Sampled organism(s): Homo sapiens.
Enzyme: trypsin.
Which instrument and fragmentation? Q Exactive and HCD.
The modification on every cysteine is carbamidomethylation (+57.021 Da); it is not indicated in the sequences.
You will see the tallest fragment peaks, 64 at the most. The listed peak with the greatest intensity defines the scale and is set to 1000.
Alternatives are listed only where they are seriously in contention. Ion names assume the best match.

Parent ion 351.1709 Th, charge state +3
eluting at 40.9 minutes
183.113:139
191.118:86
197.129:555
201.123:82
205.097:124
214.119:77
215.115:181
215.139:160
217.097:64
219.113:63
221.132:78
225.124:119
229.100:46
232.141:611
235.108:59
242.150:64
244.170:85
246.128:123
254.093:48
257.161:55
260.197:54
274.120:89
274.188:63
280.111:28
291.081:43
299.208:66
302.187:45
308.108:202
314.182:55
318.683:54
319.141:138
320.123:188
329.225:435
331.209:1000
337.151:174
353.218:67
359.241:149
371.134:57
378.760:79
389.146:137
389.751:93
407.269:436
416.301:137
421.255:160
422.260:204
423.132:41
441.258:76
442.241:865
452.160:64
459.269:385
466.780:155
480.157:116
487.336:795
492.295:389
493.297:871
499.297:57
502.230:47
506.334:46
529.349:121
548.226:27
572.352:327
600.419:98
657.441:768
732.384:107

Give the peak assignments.
y2 = 232.141; y3 = 331.209; y4 = 459.269; y5 = 572.352; y6 = 732.384; b3 = 320.123; b4 = 480.157; y2-NH3 = 215.115; y3-NH3 = 314.182; y4-H2O = 441.258; y4-NH3 = 442.241; a4 = 452.160; int(DFC) = 423.132

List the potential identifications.
#1 GDFCIQVGR [99%]

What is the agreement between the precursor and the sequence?
From the calculated m/z, 351.1712, an error of -0.8 ppm follows.

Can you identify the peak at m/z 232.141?
The ion y2 gives the peak at m/z 232.141; it corresponds to the last 2 residues (GR), charge 1+.

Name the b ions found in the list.
b3 and b4.